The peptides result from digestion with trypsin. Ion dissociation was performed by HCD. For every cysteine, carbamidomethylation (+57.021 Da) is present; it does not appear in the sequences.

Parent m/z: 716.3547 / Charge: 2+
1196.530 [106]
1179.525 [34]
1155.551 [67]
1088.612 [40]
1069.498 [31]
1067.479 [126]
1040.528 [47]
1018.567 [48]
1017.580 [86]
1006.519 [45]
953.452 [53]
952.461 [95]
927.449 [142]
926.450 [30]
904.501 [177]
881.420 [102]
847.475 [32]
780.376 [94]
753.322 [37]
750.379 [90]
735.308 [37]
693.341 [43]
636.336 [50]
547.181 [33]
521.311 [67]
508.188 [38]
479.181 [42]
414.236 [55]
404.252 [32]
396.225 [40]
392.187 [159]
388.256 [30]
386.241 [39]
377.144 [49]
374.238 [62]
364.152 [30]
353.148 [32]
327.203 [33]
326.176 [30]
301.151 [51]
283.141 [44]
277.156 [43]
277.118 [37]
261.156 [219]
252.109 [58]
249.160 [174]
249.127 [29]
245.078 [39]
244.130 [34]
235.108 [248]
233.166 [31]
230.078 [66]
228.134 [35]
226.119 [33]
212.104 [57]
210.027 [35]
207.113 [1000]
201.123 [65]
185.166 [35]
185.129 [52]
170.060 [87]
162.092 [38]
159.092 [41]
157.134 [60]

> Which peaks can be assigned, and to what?
404.252 y4, 693.341 y7, 780.376 y8, 927.449 y9, 1040.528 y10, 1155.551 y11, 277.156 b2, 392.187 b3, 386.241 y4-H2O, 249.160 a2

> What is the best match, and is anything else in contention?
LYDIFSSSDSIGK
Estimated probability: 0.99
Other contenders: n/a
Likely interfering peptide: IAGTAIGGGTLMGLAK (2+), giving 185.129 b2, 388.256 y4, 414.236 b5, 847.475 y9, 904.501 y10, 1017.580 y11, 1088.612 y12